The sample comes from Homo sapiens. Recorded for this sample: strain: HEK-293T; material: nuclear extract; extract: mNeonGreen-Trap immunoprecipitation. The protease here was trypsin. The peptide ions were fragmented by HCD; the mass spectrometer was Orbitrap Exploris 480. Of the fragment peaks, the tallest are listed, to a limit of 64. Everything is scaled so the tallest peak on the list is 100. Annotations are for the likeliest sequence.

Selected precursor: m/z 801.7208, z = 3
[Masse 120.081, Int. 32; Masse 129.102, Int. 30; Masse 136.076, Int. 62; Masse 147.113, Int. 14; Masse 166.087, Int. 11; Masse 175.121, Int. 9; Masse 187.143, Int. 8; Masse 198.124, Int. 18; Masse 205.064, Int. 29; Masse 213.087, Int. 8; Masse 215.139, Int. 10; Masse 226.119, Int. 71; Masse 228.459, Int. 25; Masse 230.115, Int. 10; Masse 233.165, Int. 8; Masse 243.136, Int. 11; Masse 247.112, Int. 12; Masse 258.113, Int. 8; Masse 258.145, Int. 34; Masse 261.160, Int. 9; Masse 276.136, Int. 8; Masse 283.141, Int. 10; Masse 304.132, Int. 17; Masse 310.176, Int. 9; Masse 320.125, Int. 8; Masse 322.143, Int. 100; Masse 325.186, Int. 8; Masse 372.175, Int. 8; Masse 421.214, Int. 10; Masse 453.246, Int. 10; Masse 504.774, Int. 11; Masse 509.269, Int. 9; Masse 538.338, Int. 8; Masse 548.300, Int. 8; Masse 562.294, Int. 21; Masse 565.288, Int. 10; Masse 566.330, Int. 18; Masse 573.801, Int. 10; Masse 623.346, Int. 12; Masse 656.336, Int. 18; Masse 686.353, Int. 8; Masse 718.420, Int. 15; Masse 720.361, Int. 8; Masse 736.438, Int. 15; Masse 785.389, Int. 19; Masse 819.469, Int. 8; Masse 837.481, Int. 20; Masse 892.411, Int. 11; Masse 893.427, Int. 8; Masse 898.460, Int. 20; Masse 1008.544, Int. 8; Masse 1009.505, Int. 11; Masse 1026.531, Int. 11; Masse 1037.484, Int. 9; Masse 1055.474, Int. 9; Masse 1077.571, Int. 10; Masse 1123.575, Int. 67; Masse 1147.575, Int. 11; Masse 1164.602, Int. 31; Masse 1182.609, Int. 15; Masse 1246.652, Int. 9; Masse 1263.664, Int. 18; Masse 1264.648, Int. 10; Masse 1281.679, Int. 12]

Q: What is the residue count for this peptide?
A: It has 20 residues.

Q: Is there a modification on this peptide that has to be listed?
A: No reportable modification.

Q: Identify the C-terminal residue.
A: K (lysine).

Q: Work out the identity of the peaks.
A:
* 147.113 = y1
* 310.176 = y2
* 509.269 = y4
* 656.336 = y5
* 785.389 = y6
* 898.460 = y7
* 1026.531 = y8
* 1123.575 = y9
* 562.294 = y9++
* 215.139 = b2
* 720.361 = b6
* 892.411 = b8
* 1055.474 = b9
* 129.102 = y1-H2O
* 421.214 = y3-NH3
* 1009.505 = y8-NH3
* 325.186 = b3-H2O
* 187.143 = a2
* 320.125 = FGD internal
* 686.353 = PQLEFA internal
* 120.081 = imm(F)
* 136.076 = imm(Y)

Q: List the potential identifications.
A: ITQETFGDYPQPQLEFAQYK 99%

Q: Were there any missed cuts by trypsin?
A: The peptide contains none.

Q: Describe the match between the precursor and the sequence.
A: The calculated m/z is 801.7216, so the error is -1.0 ppm.

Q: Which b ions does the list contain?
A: b2, b6, b8 and b9.